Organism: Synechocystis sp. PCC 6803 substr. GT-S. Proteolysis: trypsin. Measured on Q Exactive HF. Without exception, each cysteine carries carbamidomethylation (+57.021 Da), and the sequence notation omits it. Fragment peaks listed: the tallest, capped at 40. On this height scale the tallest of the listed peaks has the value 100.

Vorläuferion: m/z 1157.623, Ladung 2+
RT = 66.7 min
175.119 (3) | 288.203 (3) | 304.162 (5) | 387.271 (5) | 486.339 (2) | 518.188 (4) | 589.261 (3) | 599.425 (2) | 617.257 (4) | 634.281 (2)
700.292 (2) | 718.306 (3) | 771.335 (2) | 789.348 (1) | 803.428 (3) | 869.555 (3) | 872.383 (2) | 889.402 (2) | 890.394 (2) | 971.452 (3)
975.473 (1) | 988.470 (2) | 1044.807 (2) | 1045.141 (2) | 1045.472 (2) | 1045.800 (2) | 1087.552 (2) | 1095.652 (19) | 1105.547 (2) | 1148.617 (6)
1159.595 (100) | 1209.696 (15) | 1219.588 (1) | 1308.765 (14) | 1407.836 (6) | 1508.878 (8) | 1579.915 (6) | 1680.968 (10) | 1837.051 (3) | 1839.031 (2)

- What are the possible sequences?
  1) QEGYGVTATVVNPEGNVLVVIR [confident]

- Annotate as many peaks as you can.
  y1 = 175.12; y2 = 288.20; y3 = 387.27; y4 = 486.34; b5-NH3 = 518.19; y5 = 599.43; b6-NH3 = 617.26; b6 = 634.28; b7-NH3 = 718.31; b8-NH3 = 789.35; y8 = 869.56; b9-H2O = 889.40; b9-NH3 = 890.39; b10-H2O = 988.47; y10 = 1095.65; b11 = 1105.55; precursor-H2O 2+ = 1148.62; y11 = 1209.70; b12 = 1219.59; y12 = 1308.77; y13 = 1407.84; y14 = 1508.88; y15 = 1579.92; y16 = 1680.97; y18 = 1837.05

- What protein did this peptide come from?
  Sll1307 protein (sll1307, P73596), residues 49 to 70.

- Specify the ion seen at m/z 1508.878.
  m/z 1508.878 = y14; the last 14 residues (TVVNPEGNVLVVIR), charge 1+.